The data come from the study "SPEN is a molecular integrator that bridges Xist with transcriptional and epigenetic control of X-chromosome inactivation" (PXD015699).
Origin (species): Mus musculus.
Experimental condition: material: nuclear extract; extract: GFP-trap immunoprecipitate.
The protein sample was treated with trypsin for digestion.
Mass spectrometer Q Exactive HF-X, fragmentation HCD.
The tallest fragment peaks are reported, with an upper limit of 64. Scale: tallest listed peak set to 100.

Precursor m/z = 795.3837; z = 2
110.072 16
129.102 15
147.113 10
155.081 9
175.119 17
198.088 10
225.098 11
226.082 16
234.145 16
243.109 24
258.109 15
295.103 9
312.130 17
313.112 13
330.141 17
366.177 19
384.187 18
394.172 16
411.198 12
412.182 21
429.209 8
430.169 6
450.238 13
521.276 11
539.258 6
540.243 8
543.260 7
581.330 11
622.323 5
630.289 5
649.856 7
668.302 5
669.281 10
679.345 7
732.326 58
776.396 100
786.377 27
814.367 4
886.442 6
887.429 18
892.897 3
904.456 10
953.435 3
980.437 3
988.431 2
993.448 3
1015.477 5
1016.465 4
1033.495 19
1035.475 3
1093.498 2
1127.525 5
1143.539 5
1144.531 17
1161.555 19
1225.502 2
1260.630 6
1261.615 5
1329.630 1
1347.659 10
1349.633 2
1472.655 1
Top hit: QNSVQEQPGTACLSK (confidence 99%)
PTMs: none; Formula: C64H108N20O25S; Error: +0.8 ppm; Matched intensity: 71%; Cleavages seen: 12 of 14; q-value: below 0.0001; Protein: Anillin (Anln, Q8K298); Protein positions: 221-235; Measured neutral mass: 1588.753 Da; Order not shown by the fragments: Q1-N2, C12-L13
Peak annotations:
- 129.102: y1-H2O
- 147.113: y1
- 155.081: internal PG
- 225.098: b2-H2O
- 226.082: b2-NH3
- 234.145: y2
- 243.109: b2
- 258.109: internal QE
- 312.130: b3-H2O
- 313.112: b3-NH3
- 330.141: b3
- 384.187: internal QPGT
- 411.198: b4-H2O
- 412.182: b4-NH3
- 429.209: b4
- 450.238: y4
- 521.276: y5
- 539.258: b5-H2O
- 540.243: b5-NH3
- 543.260: internal PGTACL
- 622.323: y6
- 668.302: b6-H2O
- 669.281: b6-NH3
- 679.345: y7
- 776.396: y8
- 786.377: prec-H2O++
- 814.367: b7
- 886.442: y9-H2O
- 887.429: y9-NH3
- 904.456: y9
- 1016.465: y10-NH3
- 1033.495: y10
- 1143.539: y11-H2O
- 1144.531: y11-NH3
- 1161.555: y11
- 1260.630: y12
- 1347.659: y13